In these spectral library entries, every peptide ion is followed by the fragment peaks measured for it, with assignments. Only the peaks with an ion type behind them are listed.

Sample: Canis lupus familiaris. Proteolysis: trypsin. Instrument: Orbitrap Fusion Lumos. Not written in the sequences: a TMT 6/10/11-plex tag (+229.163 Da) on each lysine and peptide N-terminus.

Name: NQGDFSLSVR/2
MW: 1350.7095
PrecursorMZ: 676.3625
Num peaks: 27
158.092 178 y1-17
175.118 708 y1
187.108 105 internal SV
230.170 819 whole tag
257.161 151 y2-17
316.220 73 a1
344.192 138 y3-17
344.213 371 b1
361.218 84 y3
444.276 125 a2
472.270 158 b2
529.292 164 b3
627.295 80 b4-17
644.320 876 b4
667.357 147 p-18^2
667.849 348 p-17^2
708.404 999 y6
791.388 354 b5
850.426 121 a6
860.409 188 b6-18
878.420 618 b6
880.452 242 y8
990.499 78 y9-18
991.500 224 b7
1008.507 200 y9
1060.529 230 b8-18
1078.532 314 b8
How sure: 99%

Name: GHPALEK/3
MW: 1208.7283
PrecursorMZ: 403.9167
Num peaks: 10
110.071 197 imm H
230.170 999 whole tag
287.192 350 b1
376.275 409 y1
396.256 359 a2
424.251 777 b2
487.308 84 y2-18
505.318 184 y2
618.402 155 y3
689.439 106 y4
How sure: 99%

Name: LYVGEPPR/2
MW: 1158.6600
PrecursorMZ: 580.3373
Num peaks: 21
112.087 31 imm R-17
136.075 45 imm Y
175.118 262 y1
230.169 736 whole tag
255.144 147 y2-17
272.171 120 y2
315.258 205 a1
343.253 321 b1
351.214 88 y3-18
352.197 382 y3-17
369.223 999 y3
478.317 66 a2
506.316 312 b2
555.287 125 y5
577.389 48 a3
605.383 172 b3
654.356 126 y6
662.405 309 b4
763.453 307 a5
791.448 794 b5
817.417 352 y7
How sure: 99%